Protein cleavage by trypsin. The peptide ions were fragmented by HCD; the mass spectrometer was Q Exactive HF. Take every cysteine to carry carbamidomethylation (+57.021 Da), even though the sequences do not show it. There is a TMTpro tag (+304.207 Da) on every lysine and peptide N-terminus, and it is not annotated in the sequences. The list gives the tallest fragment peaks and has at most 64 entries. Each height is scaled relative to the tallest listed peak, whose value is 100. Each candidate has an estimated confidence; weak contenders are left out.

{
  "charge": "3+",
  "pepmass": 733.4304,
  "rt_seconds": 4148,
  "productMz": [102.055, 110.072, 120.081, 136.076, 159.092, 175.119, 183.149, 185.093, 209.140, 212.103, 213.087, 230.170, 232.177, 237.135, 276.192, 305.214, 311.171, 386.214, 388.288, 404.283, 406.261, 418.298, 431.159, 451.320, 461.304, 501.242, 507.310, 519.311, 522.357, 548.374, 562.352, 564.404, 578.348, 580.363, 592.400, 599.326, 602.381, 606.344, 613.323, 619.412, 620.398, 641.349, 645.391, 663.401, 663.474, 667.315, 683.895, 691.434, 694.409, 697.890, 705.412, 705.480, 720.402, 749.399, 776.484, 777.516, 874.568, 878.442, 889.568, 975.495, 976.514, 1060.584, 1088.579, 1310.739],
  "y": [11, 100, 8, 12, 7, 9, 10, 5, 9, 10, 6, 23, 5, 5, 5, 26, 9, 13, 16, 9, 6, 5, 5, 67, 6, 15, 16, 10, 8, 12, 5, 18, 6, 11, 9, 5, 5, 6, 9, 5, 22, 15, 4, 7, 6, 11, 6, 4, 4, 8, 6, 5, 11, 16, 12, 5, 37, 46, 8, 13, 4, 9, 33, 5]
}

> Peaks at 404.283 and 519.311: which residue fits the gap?
With a residue mass of 115.027, aspartate (D) matches the gap of 115.028.

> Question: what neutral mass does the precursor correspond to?
2197.269 Da, the result of (m/z minus 1.00728) times 3.

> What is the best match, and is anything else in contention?
VDTEEPIHVPNVLK [0.99]

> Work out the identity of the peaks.
102.055 → imm. E
110.072 → imm. H
209.140 → int. HV-CO
212.103 → int. PN
237.135 → int. HV
305.214 → intact tag
311.171 → int. VPN
404.283 → b1
451.320 → y1
519.311 → b2
564.404 → y2
613.323 → b8 2+
663.474 → y3
749.399 → b4
777.516 → y4
874.568 → y5
878.442 → b5
975.495 → b6
1060.584 → a7
1088.579 → b7

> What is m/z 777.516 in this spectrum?
The peak at m/z 777.516 is the ion y4, which here means the last 4 residues (NVLK), charge 1+.